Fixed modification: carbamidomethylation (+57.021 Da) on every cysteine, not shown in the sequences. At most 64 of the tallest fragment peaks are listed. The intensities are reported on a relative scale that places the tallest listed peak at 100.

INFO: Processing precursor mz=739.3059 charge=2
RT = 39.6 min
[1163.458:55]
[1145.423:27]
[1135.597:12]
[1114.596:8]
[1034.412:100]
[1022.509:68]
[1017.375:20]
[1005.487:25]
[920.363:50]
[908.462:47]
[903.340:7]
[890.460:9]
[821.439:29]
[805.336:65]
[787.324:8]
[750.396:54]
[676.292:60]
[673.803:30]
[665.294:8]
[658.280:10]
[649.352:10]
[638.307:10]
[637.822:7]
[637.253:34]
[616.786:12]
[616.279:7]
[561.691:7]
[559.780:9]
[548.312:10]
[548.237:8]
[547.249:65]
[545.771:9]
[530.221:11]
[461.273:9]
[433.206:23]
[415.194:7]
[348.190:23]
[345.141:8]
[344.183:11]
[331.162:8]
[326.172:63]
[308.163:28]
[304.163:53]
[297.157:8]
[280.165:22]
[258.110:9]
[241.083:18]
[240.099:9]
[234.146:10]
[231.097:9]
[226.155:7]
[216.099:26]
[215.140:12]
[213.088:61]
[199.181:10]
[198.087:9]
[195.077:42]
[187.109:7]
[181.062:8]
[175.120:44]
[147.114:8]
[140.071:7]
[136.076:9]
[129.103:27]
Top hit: VSQENDEENEER
Conf.: confident, 99%
Other candidates: -
Mass error: +0.5 ppm | From protein: Peptidylprolyl isomerase domain and WD repeat-containing protein 1 (PPWD1, Q96BP3) | Protein positions: 38-49
Peak assignments:
y1	175.120
b2	187.109
int. SQ-H2O	198.087
int. SQ	216.099
int. QE-H2O	240.099
int. QE	258.110
b3-H2O	297.157
y2	304.163
int. SQE	345.141
y3-H2O	415.194
y3	433.206
y4-NH3	530.221
y4	547.249
y10-H2O 2+	637.253
y5-H2O	658.280
y5	676.292
y6-H2O	787.324
y6	805.336
y7-NH3	903.340
y7	920.363
y8-NH3	1017.375
y8	1034.412
y9	1163.458

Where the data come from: Taxonomy: Homo sapiens. Fragmentation method: HCD.